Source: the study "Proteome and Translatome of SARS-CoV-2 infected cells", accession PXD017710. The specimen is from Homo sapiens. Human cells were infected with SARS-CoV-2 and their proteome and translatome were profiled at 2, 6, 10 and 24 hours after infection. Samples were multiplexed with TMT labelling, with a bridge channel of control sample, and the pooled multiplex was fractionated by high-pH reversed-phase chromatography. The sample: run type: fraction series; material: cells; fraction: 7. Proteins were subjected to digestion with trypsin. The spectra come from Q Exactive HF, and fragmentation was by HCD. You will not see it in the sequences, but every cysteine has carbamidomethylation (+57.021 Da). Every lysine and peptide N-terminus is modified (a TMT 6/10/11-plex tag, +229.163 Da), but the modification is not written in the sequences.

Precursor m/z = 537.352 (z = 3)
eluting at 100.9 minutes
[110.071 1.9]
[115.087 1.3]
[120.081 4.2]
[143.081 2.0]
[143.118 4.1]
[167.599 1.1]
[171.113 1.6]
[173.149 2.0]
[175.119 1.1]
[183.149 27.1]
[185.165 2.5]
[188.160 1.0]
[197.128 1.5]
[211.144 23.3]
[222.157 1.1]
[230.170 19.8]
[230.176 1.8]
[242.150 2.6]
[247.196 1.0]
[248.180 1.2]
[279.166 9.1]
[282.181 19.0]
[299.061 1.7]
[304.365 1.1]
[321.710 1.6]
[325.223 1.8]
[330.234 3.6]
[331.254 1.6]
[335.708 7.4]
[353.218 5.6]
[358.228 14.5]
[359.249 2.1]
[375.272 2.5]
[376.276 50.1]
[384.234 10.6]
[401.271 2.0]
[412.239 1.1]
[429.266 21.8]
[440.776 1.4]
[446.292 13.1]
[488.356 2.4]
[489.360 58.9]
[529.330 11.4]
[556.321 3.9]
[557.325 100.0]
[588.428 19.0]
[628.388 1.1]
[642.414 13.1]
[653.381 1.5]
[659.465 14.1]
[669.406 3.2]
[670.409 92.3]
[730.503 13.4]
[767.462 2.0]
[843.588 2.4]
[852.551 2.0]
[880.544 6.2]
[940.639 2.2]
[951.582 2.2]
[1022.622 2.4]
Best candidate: QAQIPLAAVIK
Reliability: high, 90%
Share of listed intensity explained: 87%
Measured neutral mass: 1609.034 Da
Residues whose order the peaks leave open: none
Interpreted peaks: 376.276 (y1), 489.360 (y2), 588.428 (y3), 659.465 (y4), 330.234 (y4++), 730.503 (y5), 843.588 (y6), 940.639 (y7), 358.228 (b1), 429.266 (b2), 557.325 (b3), 670.409 (b4), 767.462 (b5), 880.544 (b6), 951.582 (b7), 1022.622 (b8), 359.249 (y1-NH3), 412.239 (b2-NH3), 653.381 (b4-NH3), 401.271 (a2), 529.330 (a3), 642.414 (a4), 852.551 (a6), 115.087 (internal-AA-CO), 143.081 (internal-AA), 143.118 (internal-AV-CO), 171.113 (internal-AV), 183.149 (internal-IP-CO), 211.144 (internal-IP), 242.150 (internal-QI), 282.181 (internal-PLA), 353.218 (internal-PLAA), 230.170 (tag ion)